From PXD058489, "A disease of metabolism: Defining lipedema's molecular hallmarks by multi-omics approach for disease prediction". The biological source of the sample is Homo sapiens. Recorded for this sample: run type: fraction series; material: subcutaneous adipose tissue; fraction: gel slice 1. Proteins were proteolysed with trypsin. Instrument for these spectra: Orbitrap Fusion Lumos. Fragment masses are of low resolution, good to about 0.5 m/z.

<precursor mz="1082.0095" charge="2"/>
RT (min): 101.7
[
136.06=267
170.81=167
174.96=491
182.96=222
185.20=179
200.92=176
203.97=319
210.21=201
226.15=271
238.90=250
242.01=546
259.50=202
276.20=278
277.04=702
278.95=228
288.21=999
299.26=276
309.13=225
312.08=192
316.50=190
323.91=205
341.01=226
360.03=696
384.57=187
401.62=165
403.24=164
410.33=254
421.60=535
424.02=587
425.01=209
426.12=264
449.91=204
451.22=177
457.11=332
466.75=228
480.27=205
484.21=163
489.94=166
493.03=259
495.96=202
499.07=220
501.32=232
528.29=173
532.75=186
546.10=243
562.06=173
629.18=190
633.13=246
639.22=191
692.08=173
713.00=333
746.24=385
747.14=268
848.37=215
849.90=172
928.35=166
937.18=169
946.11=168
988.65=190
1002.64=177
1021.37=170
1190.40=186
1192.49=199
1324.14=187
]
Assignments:
ion	m/z
y1	174.96
y2	288.21
y3	403.24
y5	633.13
y6	746.24
b2	277.04
b3	424.02
a4	493.03
b3 isotope	425.01
Suggested sequence: M(ox)EM(ox)PSTPQQLQNLTEDIR
Certainty: 99%
Mods: oxidation on M1 and oxidation on M3; Calculated monoisotopic mass: 2161.9984 Da; Mass error: +2.8 ppm; Backbone bonds with an ion: 7 of 17; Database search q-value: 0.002; Source protein: Laminin subunit beta-1 (LAMB1, P07942); Taxon: Homo sapiens; Residues the ladder does not order: M1-E2, P4-N12, T14-E15